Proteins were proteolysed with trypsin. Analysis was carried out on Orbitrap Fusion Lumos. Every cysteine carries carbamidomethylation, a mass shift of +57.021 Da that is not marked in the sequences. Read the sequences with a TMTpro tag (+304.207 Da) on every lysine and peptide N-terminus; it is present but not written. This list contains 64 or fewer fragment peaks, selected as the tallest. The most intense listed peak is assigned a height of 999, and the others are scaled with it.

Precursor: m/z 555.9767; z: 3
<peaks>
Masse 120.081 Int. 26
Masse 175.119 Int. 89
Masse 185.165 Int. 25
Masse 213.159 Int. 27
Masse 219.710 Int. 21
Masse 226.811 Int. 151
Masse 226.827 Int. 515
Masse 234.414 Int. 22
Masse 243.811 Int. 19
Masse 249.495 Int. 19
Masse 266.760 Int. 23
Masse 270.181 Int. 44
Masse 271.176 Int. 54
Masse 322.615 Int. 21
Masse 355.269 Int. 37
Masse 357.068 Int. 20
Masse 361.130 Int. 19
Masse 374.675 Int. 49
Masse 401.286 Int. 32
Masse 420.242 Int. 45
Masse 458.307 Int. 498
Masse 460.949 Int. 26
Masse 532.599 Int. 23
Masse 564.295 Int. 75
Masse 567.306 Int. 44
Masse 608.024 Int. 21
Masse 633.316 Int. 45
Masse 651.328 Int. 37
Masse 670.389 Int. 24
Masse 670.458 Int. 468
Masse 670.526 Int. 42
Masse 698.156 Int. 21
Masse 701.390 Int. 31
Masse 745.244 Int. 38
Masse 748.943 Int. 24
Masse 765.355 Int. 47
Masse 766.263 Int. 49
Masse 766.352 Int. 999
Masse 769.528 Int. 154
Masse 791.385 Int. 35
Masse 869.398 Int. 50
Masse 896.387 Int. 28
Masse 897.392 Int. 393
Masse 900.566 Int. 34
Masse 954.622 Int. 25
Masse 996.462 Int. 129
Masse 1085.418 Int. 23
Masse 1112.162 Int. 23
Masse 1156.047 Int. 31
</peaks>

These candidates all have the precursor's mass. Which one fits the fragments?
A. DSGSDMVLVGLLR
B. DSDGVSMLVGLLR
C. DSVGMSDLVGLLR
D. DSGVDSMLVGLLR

Answer: A
Series b and y, matched ions: 12 for A, 6 for B, 6 for C and 7 for D.

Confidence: confident
Marked peaks: 175.119 (y1); 401.286 (y3); 458.307 (y4); 670.458 (y6); 769.528 (y7); 900.566 (y8); 420.242 (b1); 564.295 (b3); 651.328 (b4); 766.352 (b5); 897.392 (b6); 996.462 (b7); 271.176 (y2-NH3); 633.316 (b4-H2O); 869.398 (a6); 185.165 (int(VL-CO)); 213.159 (int(VL)); 270.181 (int(LVG))